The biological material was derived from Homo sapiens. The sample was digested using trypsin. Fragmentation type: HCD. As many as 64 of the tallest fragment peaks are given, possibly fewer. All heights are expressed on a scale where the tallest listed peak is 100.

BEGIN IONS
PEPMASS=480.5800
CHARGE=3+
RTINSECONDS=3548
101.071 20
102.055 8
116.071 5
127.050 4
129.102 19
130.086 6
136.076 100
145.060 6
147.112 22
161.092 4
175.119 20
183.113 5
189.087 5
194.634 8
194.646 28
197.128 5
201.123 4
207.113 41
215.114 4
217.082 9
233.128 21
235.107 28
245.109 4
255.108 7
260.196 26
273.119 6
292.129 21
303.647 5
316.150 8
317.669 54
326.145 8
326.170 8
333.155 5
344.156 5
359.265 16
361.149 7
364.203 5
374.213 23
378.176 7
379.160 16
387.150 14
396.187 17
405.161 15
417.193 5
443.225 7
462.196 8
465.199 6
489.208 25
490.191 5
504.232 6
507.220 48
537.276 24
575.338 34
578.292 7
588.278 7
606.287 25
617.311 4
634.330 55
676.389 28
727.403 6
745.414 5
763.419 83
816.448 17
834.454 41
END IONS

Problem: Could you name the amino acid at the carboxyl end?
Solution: That is lysine (K).

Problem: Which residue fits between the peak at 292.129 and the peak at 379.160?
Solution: The residue matching the gap of 87.031 is serine (S), residue mass 87.032.

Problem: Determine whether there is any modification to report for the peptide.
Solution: No reportable modification.

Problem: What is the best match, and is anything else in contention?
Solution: YAGSQVASTSEVLK
ID confidence: fairly confident

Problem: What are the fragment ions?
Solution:
- 101.071: immonium Q
- 102.055: immonium E
- 127.050: int GS-18
- 129.102: y1-18
- 130.086: y1-17
- 136.076: immonium Y
- 145.060: int GS
- 147.112: y1
- 161.092: int ST-28
- 189.087: int ST
- 207.113: a2
- 217.082: int SE
- 235.107: b2
- 255.108: int GSQ-18
- 260.196: y2
- 273.119: int GSQ
- 292.129: b3
- 316.150: int SEV
- 344.156: int AGSQ
- 359.265: y3
- 361.149: b4-18
- 379.160: b4
- 405.161: int STSE
- 489.208: b5-18
- 490.191: b5-17
- 507.220: b5
- 575.338: y5
- 578.292: a6
- 588.278: b6-18
- 606.287: b6
- 676.389: y6
- 745.414: y7-18
- 763.419: y7
- 816.448: y8-18
- 834.454: y8